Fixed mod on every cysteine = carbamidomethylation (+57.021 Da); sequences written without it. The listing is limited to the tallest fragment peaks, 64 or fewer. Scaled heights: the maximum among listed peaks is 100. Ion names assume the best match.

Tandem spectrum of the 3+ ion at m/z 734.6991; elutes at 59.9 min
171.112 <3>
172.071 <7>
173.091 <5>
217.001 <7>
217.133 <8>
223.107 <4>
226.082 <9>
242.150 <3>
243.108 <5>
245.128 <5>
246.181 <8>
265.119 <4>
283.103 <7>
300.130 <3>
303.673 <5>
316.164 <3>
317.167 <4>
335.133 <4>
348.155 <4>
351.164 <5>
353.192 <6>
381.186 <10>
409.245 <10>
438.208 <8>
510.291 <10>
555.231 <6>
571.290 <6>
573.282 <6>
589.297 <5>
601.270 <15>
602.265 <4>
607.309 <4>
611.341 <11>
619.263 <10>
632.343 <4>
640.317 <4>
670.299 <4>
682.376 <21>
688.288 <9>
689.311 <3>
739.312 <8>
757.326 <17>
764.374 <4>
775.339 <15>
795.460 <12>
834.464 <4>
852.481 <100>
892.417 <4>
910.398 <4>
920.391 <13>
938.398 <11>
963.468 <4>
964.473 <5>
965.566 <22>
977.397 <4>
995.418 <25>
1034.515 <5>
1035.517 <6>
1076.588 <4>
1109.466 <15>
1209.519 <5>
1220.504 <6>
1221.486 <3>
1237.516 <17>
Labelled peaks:
* 171.11 = internal IG
* 172.07 = internal GN
* 173.09 = b_2
* 242.15 = internal QI
* 243.11 = internal NQ
* 246.18 = y_2
* 265.12 = internal TY
* 300.13 = internal GNQ
* 335.13 = internal YGN
* 353.19 = a_4
* 381.19 = b_4
* 409.25 = y_3
* 438.21 = b_5
* 510.29 = y_4
* 555.23 = b_11++
* 601.27 = b_6
* 611.34 = y_5
* 619.26 = b_12++
* 670.30 = b_7-H2O
* 682.38 = y_6
* 757.33 = b_8-H2O
* 775.34 = b_8
* 795.46 = y_7
* 834.46 = y_8-H2O
* 852.48 = y_8
* 910.40 = a_9
* 920.39 = b_9-H2O
* 938.40 = b_9
* 965.57 = y_9
* 977.40 = b_10-H2O
* 995.42 = b_10
* 1076.59 = y_10-NH3
* 1109.47 = b_11
* 1209.52 = a_12
* 1220.50 = b_12-NH3
* 1237.52 = b_12
Best hit: TAAHGYSSYGNQIGLATTYVK (high)
Formula: C98H148N26O32 | Precursor error: +0.1 ppm | Share of listed intensity explained: 74% | Protein match: Phosphoribosylformylglycinamidine synthase (IGS65_007835, A0AAX1K1G7) | Organism: Streptococcus mutans

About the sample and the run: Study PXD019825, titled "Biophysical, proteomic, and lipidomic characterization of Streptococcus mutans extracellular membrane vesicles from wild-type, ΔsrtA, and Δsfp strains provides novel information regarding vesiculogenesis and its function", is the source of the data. The sample under study is from Streptococcus mutans serotype C. The sample: material: cytoplasmic membrane; medium: Terleckyj defined medium; genotype: wild type. The protease used was trypsin. Acquisition was done on Q Exactive HF.